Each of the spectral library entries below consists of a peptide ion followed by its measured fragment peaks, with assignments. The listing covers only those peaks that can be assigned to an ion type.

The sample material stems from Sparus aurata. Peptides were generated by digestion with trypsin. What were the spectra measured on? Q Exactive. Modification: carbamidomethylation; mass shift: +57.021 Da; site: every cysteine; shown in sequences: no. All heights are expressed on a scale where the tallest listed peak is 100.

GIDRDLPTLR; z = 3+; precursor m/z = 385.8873
86.096: 100 <immonium L/I>
88.039: 3 <immonium D>
112.086: 2 <immonium R-NH3>
143.117: 29 <a2>
158.091: 4 <y1-NH3>
171.112: 6 <b2>
175.118: 20 <y1>
197.127: 7 <int TL-H2O>
201.122: 23 <int ID-CO>
215.137: 5 <int TL>
229.117: 16 <int ID>
243.654: 9 <y4²⁺>
271.174: 4 <y2-NH3>
288.201: 9 <y2>
389.248: 11 <y3>
435.759: 2 <y7²⁺>
468.290: 5 <y4-H2O>
484.267: 4 <y8-H2O²⁺>
486.300: 17 <y4>
493.272: 11 <y8²⁺>
557.264: 15 <b5>
642.352: 5 <a6>
670.346: 4 <b6>
Match confidence: 0.99

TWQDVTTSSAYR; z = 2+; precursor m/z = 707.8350
101.071: 50 <immonium Q>
136.075: 42 <immonium Y>
159.091: 23 <immonium W>
175.118: 26 <y1>
260.138: 100 <a2>
288.132: 63 <b2>
583.280: 24 <y5>
684.327: 32 <y6>
785.374: 81 <y7>
884.442: 39 <y8>
999.468: 67 <y9>
1110.503: 19 <y10-NH3>
1127.526: 79 <y10>
Match confidence: 0.99